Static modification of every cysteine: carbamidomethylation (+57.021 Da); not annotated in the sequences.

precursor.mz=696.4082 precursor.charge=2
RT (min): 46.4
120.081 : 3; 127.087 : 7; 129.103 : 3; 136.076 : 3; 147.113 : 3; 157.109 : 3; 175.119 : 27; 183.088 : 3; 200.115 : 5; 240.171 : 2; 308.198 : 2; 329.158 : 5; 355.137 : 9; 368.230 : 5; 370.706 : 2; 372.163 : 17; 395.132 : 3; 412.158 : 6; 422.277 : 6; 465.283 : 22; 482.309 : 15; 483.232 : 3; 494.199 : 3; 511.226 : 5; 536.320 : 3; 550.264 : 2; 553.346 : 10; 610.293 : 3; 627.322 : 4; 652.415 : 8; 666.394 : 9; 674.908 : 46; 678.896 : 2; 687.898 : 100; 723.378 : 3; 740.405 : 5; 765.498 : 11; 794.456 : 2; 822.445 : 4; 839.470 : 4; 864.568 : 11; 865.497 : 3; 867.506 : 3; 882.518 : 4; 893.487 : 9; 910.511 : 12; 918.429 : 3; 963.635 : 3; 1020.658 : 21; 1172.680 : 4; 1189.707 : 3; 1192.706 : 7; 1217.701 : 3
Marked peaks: 175.119: y1 +R, 482.309: y4 +PPL, 553.346: y5 +A, 652.415: y6 +V, 765.498: y7 +L, 864.568: y8 +V, 963.635: y9 +V, 1020.658: y10 +G, 1192.706: y12 +GD, 200.115: b1 +[+43.0058]-R, 372.163: b3 +GD, 627.322: b6 +GVV, 740.405: b7 +L, 370.706: b7++, 839.470: b8 +V, 910.511: b9 +A, 1217.701: b12 +PPL, 157.109: y1-H2O, 368.230: y3-NH3, 465.283: y4-NH3, 536.320: y5-NH3, 355.137: b3-NH3, 412.158: b4-NH3, 511.226: b5-NH3, 610.293: b6-NH3, 723.378: b7-NH3, 822.445: b8-NH3, 893.487: b9-NH3, 882.518: a9, 1189.707: a12, 687.898: prec-NH3++, 308.198: int. PPL
Candidate sequences:
  [+43.0058]-RGDGVVLVAPPLR 0.99
Modified residues: carbamylation on the N-terminus | Calculated monoisotopic mass: 1390.8045 Da | Mass error: -1.9 ppm | Share of listed intensity explained: 75% | Cleavages seen: 9 of 12 | Protein: U6 snRNA-associated Sm-like protein LSm3 (LSM3, P62310) | Observed mass: 1390.802 Da

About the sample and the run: Material from Homo sapiens was analysed. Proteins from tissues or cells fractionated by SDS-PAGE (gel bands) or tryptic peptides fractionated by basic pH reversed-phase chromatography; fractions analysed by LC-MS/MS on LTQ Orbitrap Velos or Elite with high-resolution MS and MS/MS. Sample details: clinical group: histologically normal; time: adult; material: monocytes; extract: basic reversed-phase peptide fractionation; method: basic reversed-phase fractionation, LTQ Orbitrap Elite; fraction: 25. MS2 fragmentation method: HCD.